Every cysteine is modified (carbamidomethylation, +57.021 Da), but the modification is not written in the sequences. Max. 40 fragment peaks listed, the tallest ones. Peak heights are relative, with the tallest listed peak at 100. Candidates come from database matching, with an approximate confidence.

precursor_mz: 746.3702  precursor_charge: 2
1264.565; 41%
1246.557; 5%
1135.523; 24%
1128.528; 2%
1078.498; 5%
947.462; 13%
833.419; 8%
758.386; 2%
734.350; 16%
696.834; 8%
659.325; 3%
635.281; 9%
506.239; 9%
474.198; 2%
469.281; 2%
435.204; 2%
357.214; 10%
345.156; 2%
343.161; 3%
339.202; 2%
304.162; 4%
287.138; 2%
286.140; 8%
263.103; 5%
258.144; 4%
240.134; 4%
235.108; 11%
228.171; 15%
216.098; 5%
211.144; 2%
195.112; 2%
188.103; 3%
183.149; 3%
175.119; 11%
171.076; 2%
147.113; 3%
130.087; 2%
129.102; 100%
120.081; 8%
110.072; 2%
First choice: VKEGMNVVEAMER
Posterior probability: 0.99
Next best: none
Chemical formula: C61H106N18O21S2 | Calculated mass: 1490.7221 Da | Matched intensity: 54% | Backbone bonds with an ion: 12 of 12 | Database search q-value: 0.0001 | Precursor neutral mass: 1490.726 Da | Residues whose order the peaks leave open: none
What each peak is: 1264.565: y11, 1135.523: y10, 734.350: y6, 228.171: b2, 947.462: y8, 175.119: y1, 357.214: b3, 506.239: y4, 635.281: y5, 833.419: y7, 696.834: y12^2, 1078.498: y9, 1246.557: y11-18, 304.162: y2, 258.144: int KE, 240.134: int KE-18, 659.325: b6, 758.386: b7, 287.138: y2-17, 339.202: b3-18, 211.144: b2-17, 435.204: y3

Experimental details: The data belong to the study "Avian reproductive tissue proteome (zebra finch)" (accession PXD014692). The material is from Taeniopygia guttata. Protease: trypsin. Instrument: Q Exactive (fragmentation by HCD).